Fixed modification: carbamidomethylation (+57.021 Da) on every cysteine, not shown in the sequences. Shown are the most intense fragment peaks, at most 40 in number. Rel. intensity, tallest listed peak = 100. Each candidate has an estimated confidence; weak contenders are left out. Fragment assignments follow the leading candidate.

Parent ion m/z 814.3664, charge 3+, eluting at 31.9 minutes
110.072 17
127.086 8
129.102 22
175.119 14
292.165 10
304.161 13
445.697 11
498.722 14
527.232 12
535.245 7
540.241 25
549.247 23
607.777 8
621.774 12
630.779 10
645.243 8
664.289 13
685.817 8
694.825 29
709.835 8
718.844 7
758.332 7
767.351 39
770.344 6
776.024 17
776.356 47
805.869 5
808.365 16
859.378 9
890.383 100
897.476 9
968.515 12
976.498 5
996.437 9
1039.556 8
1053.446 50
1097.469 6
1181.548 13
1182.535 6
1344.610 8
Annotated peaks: y1 (175.12), y2 (304.16), y6 (664.29), y8 (890.38), y8++ (445.70), y9 (1053.45), y9++ (527.23), y10 (1181.55), y11 (1344.61), y19+++ (776.02), b5 (645.24), b6 (758.33), b7 (859.38), b8 (996.44), b8++ (498.72), b9++ (549.25), b10++ (630.78), b11++ (694.83), b12++ (776.36), b9-H2O++ (540.24), b10-H2O++ (621.77), b11-H2O++ (685.82), b12-H2O++ (767.35), parent-H2O+++ (808.37), int. YK (292.17), H immonium (110.07)
Possible peptides:
1) DEREDITHTYKYPEGSSEER | confident, 99%
Error: -0.2 ppm
Cleavages seen: 12 of 19
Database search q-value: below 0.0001
Source protein: Protein-glutamine gamma-glutamyltransferase 2 (TGM2, P21980)
Residues: 434-453
Order taken from the database: E2-D5, P13-E14, G15-E18

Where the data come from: Sample from Homo sapiens. The enzyme used for digestion was trypsin. Instrument: Q Exactive Plus, HCD.